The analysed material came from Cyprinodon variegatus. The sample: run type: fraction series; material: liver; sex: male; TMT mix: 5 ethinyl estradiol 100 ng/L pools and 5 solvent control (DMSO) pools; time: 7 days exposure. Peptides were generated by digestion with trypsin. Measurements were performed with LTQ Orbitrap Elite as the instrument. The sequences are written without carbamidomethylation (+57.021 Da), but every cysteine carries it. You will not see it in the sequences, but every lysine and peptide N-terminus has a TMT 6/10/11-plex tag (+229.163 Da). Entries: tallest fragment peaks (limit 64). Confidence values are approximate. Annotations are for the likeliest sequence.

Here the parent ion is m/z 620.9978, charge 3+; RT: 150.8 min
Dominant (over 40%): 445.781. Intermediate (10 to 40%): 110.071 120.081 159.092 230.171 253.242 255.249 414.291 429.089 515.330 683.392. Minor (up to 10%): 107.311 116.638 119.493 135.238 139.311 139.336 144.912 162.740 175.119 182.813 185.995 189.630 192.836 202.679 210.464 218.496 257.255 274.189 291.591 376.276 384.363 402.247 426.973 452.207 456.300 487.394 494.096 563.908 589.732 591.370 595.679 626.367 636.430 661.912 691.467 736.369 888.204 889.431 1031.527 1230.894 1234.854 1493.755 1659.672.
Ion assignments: 175.119: y1 +R | 274.189: y2 +V | 402.247: y4 +GA | 515.330: y5 +L | 414.291: b2 +IA | 626.367: b4 +PD | 683.392: b5 +G | 1031.527: b8 +FSN | 120.081: imm(F) | 159.092: imm(W) | 230.171: tag ion
Likeliest peptide: IAPDGFSNWELGAVR
Confidence: 0.99
Not ruled out: none in contention
Modified residues: only the fixed ones; Chemical formula: C82[13C]4H130N21[15N]O24; Theoretical neutral mass: 1859.9733 Da; Matched intensity: 24%; Bond coverage: 8 of 14; Protein: Sushi domain containing 2 (A0A3Q2DGF0); Position in protein: 227-241; Protein's organism: Cyprinodon variegatus; Neutral mass: 1859.972 Da